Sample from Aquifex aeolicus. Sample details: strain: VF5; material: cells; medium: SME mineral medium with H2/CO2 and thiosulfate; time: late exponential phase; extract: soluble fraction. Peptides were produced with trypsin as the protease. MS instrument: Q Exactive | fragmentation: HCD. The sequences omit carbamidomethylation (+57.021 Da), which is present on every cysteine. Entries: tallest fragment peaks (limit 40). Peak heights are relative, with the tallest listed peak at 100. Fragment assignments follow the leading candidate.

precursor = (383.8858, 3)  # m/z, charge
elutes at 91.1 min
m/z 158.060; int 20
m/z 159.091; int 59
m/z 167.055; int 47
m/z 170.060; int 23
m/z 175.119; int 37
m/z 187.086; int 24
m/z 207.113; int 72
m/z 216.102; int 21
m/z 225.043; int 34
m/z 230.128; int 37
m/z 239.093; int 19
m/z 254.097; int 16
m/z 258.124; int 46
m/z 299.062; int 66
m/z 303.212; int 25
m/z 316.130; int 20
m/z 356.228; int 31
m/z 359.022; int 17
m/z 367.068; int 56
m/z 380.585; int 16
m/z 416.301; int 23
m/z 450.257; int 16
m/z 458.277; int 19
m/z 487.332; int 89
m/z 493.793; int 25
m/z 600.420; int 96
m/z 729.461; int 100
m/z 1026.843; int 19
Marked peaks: 159.091 = immonium W, 175.119 = y(1), 207.113 = a(2), 230.128 = internal-AW-CO, 258.124 = internal-AW, 303.212 = y(2), 316.130 = internal-WE, 356.228 = y(6)-H2O 2+, 416.301 = y(3), 458.277 = y(7) 2+, 487.332 = y(4), 493.793 = y(8) 2+, 600.420 = y(5), 729.461 = y(6)
What it could be: {"YAWEIALKR": "near certain, 99%"}
Mods: none | Formula: C55H84N14O13 | Cleavages seen: 8 of 8 | Neutral mass: 1148.636 Da | Order taken from the database: none